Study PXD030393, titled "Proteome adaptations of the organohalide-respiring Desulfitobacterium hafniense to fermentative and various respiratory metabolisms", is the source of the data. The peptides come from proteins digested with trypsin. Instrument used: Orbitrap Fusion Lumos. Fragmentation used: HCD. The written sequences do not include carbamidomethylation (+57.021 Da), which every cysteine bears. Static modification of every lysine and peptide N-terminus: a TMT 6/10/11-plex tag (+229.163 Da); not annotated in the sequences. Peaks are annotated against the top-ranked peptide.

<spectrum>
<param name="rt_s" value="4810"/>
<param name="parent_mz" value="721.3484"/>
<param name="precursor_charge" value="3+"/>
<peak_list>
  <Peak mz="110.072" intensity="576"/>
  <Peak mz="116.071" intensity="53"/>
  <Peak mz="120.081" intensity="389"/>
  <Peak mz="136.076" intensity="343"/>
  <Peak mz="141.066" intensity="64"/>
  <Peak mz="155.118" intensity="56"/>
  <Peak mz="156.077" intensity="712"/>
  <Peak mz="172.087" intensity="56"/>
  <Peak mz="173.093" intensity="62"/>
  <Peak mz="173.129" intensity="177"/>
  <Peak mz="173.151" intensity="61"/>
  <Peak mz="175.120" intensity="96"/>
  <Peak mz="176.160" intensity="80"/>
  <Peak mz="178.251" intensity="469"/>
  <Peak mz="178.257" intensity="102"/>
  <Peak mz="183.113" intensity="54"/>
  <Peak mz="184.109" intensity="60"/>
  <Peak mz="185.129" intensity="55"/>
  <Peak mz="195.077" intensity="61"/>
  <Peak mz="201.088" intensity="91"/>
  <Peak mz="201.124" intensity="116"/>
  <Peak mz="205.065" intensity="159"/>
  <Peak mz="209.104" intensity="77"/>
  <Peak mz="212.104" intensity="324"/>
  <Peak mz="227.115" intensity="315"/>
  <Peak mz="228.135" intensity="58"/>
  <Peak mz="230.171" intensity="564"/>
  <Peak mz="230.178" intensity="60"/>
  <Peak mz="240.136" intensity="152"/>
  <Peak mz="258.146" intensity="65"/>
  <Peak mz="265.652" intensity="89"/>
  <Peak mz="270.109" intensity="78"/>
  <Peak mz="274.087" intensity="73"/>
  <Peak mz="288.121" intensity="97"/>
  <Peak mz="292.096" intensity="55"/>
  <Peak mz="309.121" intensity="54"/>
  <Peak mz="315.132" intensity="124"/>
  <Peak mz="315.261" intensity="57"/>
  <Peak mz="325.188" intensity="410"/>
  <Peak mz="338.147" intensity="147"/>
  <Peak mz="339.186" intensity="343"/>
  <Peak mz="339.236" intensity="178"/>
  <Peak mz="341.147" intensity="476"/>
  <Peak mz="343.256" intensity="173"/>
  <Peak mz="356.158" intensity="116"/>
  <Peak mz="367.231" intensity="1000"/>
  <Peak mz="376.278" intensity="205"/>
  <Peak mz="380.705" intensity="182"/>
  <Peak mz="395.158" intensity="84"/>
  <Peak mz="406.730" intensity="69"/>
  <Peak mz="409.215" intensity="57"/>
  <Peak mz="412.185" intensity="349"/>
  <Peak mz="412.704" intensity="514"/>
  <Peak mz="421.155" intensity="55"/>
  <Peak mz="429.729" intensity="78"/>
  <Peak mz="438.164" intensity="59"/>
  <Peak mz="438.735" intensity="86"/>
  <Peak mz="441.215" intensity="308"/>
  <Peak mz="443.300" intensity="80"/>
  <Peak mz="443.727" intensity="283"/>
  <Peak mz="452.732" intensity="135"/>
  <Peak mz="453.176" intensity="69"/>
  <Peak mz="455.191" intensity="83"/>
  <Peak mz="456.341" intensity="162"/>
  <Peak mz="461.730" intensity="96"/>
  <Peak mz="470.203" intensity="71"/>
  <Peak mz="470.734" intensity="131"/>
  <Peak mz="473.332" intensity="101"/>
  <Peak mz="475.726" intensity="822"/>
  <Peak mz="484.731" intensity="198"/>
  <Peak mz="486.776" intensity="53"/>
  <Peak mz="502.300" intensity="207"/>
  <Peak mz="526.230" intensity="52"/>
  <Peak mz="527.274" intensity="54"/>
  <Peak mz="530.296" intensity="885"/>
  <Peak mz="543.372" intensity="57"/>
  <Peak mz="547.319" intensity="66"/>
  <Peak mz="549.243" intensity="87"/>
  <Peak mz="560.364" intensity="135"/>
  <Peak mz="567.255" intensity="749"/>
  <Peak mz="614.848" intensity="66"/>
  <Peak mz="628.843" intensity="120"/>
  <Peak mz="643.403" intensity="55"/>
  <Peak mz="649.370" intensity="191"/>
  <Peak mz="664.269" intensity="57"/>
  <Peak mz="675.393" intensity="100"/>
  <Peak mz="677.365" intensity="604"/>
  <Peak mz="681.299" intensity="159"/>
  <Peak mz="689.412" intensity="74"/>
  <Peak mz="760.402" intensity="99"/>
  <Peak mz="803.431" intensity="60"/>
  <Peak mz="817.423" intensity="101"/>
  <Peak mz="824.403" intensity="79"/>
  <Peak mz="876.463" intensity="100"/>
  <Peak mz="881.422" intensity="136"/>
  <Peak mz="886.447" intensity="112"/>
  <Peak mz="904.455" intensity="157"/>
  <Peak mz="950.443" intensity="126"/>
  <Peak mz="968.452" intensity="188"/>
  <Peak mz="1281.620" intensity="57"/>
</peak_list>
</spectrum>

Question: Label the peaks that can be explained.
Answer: y1 +H (156.077), y2 +A (227.115), y3 +E (356.158), y4 +N (470.203), y5 +P (567.255), y6 +N (681.299), b1 +H (367.231), b2 +Y (530.296), b2++ (265.652), b3 +F (677.365), b3++ (339.186), b4 +M[Oxidation] (824.403), b4++ (412.704), b5 +G (881.422), b5++ (441.215), b6 +S (968.452), b6++ (484.731), b9 +LAE (1281.620), y2-H2O (209.104), y3-H2O (338.147), y4-NH3 (453.176), y5-H2O (549.243), y6-NH3 (664.269), b4-CH4SO (760.402), b5-CH4SO (817.423), b6-CH4SO (904.455), b6-H2O (950.443), b6-H2O++ (475.726), a1 (339.236), a2 (502.300), a3 (649.370), int. AE-CO (173.093), int. SL-CO (173.129), int. SL-H2O (183.113), int. NP-CO (184.109), int. LA (185.129), int. AE (201.088), int. SL (201.124), int. M[Oxidation]G (205.065), int. NP (212.104), int. LN (228.135), int. GSL-H2O (240.136), int. GSL (258.146), int. AES-H2O (270.109), int. M[Oxidation]GS-H2O (274.087), int. AES (288.121), int. M[Oxidation]GS (292.096), int. NEA (315.132), int. LNP (325.188), int. PNE (341.147), int. PNEA (412.185), int. NPNE (455.191), immonium H (110.072), immonium F (120.081), immonium Y (136.076), intact tag (230.171)

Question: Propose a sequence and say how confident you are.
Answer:
1) HYFM[Oxidation]GSLAESLNPNEAH 99%

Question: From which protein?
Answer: Uncharacterized protein (Dhaf_3280, B8G2E8), residues 76 to 92.